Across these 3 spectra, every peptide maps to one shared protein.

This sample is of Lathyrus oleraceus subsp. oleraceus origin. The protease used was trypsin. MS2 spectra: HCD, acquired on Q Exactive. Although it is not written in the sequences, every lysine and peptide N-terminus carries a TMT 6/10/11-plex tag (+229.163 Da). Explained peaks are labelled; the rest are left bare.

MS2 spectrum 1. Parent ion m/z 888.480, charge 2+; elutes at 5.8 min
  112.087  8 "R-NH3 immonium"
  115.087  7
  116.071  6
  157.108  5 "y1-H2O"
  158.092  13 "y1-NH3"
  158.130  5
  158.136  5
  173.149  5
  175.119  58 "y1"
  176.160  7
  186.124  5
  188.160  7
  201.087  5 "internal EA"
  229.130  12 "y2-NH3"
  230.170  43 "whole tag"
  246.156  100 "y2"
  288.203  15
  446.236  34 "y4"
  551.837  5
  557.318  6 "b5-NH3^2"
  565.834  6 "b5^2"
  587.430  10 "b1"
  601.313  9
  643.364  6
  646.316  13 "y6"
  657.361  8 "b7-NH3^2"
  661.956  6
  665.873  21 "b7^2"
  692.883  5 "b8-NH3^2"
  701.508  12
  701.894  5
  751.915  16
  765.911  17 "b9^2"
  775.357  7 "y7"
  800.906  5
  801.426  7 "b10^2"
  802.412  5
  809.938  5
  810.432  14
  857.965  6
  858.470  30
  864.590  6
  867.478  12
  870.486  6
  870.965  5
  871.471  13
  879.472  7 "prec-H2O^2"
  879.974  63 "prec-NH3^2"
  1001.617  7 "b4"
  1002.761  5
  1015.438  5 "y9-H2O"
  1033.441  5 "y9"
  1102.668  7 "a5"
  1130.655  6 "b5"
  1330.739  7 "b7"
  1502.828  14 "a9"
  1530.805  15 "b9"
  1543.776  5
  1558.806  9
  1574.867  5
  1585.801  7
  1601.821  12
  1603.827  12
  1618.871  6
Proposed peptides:
* KREEEAEAEAR, probability 90%

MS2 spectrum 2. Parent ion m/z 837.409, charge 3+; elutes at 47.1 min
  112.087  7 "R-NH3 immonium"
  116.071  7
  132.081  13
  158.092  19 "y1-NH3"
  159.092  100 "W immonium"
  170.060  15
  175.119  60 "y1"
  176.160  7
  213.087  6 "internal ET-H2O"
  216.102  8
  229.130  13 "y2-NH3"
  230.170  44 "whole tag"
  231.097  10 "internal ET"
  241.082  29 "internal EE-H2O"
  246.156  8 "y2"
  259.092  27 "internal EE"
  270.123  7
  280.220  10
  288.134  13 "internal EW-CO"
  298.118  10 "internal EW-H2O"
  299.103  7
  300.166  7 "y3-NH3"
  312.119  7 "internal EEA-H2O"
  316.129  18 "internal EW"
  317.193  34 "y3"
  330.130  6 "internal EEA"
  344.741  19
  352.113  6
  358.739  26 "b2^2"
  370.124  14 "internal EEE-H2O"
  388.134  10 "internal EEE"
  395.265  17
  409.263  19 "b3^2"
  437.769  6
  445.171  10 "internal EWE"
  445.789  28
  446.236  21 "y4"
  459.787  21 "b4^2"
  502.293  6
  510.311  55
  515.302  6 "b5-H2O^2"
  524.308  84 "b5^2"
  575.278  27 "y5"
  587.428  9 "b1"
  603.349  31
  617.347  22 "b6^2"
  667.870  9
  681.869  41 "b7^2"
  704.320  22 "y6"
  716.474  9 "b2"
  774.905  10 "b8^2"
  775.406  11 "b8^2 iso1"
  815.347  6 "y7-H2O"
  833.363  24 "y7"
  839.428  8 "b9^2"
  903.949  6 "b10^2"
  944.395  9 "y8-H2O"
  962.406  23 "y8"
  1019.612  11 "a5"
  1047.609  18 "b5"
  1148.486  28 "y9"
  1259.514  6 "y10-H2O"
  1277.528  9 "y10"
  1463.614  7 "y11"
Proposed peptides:
* KETTEWEWEEEEEAAR, probability 99%

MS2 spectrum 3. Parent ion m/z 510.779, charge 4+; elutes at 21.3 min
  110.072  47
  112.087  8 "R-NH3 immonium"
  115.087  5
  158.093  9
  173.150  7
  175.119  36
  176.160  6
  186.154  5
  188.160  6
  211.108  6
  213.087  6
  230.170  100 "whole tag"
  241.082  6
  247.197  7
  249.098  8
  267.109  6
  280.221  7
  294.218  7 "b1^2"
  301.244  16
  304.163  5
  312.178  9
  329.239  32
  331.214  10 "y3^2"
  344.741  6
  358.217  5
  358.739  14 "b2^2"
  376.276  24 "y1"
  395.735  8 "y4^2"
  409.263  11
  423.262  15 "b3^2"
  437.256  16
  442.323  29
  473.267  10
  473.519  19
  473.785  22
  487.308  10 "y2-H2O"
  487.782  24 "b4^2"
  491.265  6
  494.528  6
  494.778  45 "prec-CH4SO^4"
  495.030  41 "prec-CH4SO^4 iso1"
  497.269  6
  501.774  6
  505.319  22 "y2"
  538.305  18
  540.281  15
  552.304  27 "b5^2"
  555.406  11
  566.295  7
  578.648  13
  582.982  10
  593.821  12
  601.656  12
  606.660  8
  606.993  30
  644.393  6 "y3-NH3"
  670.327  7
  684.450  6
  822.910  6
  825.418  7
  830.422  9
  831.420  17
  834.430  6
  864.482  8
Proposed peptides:
* KEEEEM(ox)EREK, probability 99%

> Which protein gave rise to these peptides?
Cupin type-1 domain-containing protein (KIW84_024656, A0A9D5BCZ9, Pisum sativum).

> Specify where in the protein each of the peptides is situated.
KREEEAEAEAR (696-706), KEEEEMEREK (729-738), KETTEWEWEEEEEAAR (777-792).

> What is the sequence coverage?
The protein has 822 residues and they cover 37 of them (5%).